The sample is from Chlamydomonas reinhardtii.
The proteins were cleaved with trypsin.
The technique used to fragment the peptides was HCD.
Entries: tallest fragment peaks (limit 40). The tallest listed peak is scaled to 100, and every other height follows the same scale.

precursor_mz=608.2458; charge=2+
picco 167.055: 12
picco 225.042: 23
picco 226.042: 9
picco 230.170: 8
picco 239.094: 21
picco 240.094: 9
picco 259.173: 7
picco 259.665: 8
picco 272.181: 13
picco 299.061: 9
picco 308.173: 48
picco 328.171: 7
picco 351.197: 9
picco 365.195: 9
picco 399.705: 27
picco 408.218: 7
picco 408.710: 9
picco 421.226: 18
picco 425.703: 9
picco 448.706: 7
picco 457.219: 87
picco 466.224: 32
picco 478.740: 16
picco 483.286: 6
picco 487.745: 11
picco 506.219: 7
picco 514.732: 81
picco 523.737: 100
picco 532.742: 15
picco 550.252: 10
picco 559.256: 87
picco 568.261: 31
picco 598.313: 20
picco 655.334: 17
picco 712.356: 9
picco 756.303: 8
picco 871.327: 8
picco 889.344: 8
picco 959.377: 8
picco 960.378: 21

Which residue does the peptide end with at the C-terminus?
Alanine, written A.

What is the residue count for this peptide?
9 amino acid residues.

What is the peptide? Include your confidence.
1. (+229.16)-NRDGGS(+79.97)DDA (0.99)

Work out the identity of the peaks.
230.170 whole tag, 328.171 b4-NH3++, 365.195 b5++, 399.705 b6-H3PO4++, 457.219 b7-H3PO4++, 483.286 b2-NH3, 514.732 b8-H3PO4++, 559.256 precursor-H3PO4++, 598.313 b3-NH3, 655.334 b4-NH3, 712.356 b5-NH3

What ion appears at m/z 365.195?
The identity of the m/z 365.195 peak is b5++: the first 5 residues (NRDGG), charge 2+.